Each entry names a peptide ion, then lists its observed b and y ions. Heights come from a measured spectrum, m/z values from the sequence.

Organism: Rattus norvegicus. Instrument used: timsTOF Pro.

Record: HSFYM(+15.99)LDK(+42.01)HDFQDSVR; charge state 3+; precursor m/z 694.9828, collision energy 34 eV
274.187 69 y2
361.219 38 y3
372.167 51 b3
433.704 36 y7(2+)
476.246 24 y4
502.233 80 y8(2+)
535.230 41 b4
587.286 75 y9(2+)
604.305 58 y5
609.274 50 b9(2+)
644.799 63 y10(2+)
666.788 23 b10(2+)
682.265 33 b5
701.341 58 y11(2+)
751.373 42 y6
774.859 34 y12(2+)
795.349 14 b6
856.391 50 y13(2+)
861.865 33 b13(2+)
866.400 71 y7
910.376 23 b7
929.925 39 y14(2+)
973.441 100 y15(2+)
1003.459 30 y8
1080.482 40 b8

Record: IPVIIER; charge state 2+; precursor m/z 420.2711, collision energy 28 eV
304.162 23 y2
310.213 36 b3
417.246 26 y3
530.330 100 y4
629.398 79 y5
726.451 15 y6

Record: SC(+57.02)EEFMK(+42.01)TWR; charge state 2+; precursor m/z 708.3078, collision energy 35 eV
248.070 41 b2
361.198 46 y2
377.113 91 b3
462.246 31 y3
506.155 54 b4
632.352 100 y4
653.224 36 b5
763.392 70 y5
784.264 34 b6
910.460 39 y6
954.370 26 b7
1039.503 41 y7
1168.546 39 y8

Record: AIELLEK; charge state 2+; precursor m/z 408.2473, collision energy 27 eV
276.155 86 y2
389.239 100 y3
502.324 48 y4
540.339 70 b5
631.366 56 y5
744.450 21 y6

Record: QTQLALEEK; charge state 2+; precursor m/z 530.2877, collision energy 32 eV
230.114 31 b2
276.155 48 y2
358.172 57 b3
405.198 68 y3
471.256 67 b4
518.282 92 y4
542.293 36 b5
589.319 64 y5
655.377 31 b6
702.403 100 y6
830.462 6 y7
913.463 35 b8
931.509 94 y8

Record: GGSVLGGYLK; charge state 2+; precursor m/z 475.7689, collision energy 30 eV
260.197 63 y2
301.151 49 b4
423.260 45 y3
480.282 30 y4
537.303 71 y5
650.387 100 y6
749.456 5 y7
836.488 26 y8

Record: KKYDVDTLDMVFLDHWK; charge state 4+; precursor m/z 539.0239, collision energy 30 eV
333.192 33 y2
375.195 47 b6(2+)
470.251 23 y3
535.287 31 b4
538.273 36 y8(2+)
539.774 84 b9(2+)
585.278 46 y4
595.787 39 y9(2+)
634.356 34 b5
654.829 61 b11(2+)
698.362 100 y5
749.383 21 b6
760.366 56 y12(2+)
845.430 31 y6
944.499 10 y7
963.515 30 b8
1075.539 38 y8
1078.542 13 b9
1190.566 45 y9
1209.582 24 b10
1303.650 18 y10

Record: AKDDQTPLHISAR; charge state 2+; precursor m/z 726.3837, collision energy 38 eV
333.188 44 y3
430.193 87 b4
446.272 58 y4
558.252 68 b5
583.331 59 y5
659.299 100 b6
696.415 35 y6
793.468 94 y7
869.436 41 b8
894.516 60 y8
1022.574 36 y9
1119.579 83 b10
1137.601 41 y10
1252.628 22 y11

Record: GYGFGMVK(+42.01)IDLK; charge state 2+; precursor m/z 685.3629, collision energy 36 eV
221.092 37 b2
278.114 51 b3
375.224 61 y3
425.182 71 b4
488.308 33 y4
613.244 45 b6
658.413 89 y5
712.312 52 b7
757.482 95 y6
882.418 66 b8
888.522 41 y7
945.544 100 y8
1092.612 8 y9
1110.529 35 b10
1149.634 55 y10

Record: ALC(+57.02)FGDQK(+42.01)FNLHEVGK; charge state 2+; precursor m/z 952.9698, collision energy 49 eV
204.134 65 y2
303.203 69 y3
345.159 57 b3
432.245 69 y4
492.228 36 b4
569.304 100 y5
664.276 52 b6
682.388 40 y6
792.334 32 b7
796.431 43 y7
943.500 60 y8
962.440 51 b8
1109.508 45 b9
1113.605 50 y9
1223.551 47 b10
1241.664 42 y10
1336.635 40 b11
1356.691 35 y11
1413.712 7 y12
1560.781 27 y13
1602.737 39 b13